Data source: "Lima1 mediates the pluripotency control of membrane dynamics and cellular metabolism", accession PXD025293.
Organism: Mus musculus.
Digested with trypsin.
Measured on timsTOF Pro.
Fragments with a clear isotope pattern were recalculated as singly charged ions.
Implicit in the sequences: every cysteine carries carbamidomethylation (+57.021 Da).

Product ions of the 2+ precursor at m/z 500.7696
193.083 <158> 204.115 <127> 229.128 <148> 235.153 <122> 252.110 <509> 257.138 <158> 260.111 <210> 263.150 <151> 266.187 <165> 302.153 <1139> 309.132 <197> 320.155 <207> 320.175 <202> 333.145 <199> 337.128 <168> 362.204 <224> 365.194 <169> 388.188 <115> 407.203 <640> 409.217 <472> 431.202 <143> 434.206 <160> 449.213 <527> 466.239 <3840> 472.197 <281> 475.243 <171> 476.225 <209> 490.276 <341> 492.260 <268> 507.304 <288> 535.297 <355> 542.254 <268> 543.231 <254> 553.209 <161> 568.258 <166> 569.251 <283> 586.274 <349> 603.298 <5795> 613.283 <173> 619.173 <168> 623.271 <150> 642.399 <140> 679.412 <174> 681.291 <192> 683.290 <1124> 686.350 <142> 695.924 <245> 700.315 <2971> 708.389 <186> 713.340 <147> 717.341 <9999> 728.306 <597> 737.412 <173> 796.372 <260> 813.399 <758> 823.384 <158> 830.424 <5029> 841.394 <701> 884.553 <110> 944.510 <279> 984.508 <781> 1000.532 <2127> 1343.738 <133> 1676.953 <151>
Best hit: GIINHGYAR - 99%
Elemental formula: C44H69N15O12
Calculated mass: 999.5250 Da
Share of listed intensity explained: 77%
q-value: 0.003
Protein match: Chromodomain-helicase-DNA-binding protein 4 (Chd4, Q6PDQ2)
Protein positions: 1743-1751
Cleavage: one end was not made by the enzyme
Residues whose order the peaks leave open: G1-I2, Y7-R9
Interpreted peaks: {"409.22": "y(3)", "466.24": "y(4)", "603.30": "y(5)", "302.15": "y(5)²⁺", "717.34": "y(6)", "830.42": "y(7)", "535.30": "b(5)", "229.13": "y(2)-NH3", "449.21": "y(4)-NH3", "586.27": "y(5)-NH3", "700.32": "y(6)-NH3", "813.40": "y(7)-NH3", "407.20": "y(7)-NH3²⁺", "266.19": "b(3)-H2O", "507.30": "a(5)", "492.26": "parent-NH3²⁺", "1000.53": "parent", "252.11": "internal-NH", "309.13": "internal-NHG", "365.19": "internal-INH"}